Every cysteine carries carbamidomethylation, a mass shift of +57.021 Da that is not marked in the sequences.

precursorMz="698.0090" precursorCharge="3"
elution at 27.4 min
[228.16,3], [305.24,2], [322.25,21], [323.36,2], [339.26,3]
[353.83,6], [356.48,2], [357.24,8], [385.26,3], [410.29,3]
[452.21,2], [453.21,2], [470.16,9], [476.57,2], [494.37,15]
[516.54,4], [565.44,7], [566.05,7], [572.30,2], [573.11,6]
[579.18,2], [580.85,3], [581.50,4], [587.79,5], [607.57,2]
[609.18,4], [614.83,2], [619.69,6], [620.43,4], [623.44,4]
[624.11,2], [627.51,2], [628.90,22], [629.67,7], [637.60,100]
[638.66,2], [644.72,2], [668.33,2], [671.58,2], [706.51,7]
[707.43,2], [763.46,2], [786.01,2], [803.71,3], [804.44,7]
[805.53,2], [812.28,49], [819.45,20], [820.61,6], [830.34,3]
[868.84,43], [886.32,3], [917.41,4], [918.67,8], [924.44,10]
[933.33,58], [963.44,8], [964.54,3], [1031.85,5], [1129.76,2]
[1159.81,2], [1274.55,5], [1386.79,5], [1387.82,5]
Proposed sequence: NLEIPGHSDPNVIPDGDFR
Match probability: 99%
Mods: none | Formula: C91H138N26O31 | Error: +1.5 ppm | Matched intensity: 76% | Bond coverage: 10 of 18 | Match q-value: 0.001
Peak annotations:
637.60 → b12++
933.33 → y17++
812.28 → y15++
868.84 → y16++
322.25 → y2
819.45 → y7
494.37 → y4
924.44 → y17-H2O++ or y17-NH3++
470.16 → b4
357.24 → b3
918.67 → y8
963.44 → b9
565.44 → y10++
706.51 → y6
820.61 → y7 13C
353.83 → y6++
587.79 → b11++
1387.82 → b13 13C
1386.79 → b13
609.18 → y5
886.32 → b17++
228.16 → b2
964.54 → b9 13C
339.26 → b3-H2O
410.29 → y7++
1129.76 → y10
707.43 → y6 13C
452.21 → b4-H2O

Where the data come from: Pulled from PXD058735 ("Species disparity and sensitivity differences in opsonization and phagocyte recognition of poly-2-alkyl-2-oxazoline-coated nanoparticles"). The peptides come from proteins digested with trypsin. The measurements used LTQ Orbitrap as the mass spectrometer and CID for fragmentation. Fragment masses are of low resolution, good to about 0.5 m/z.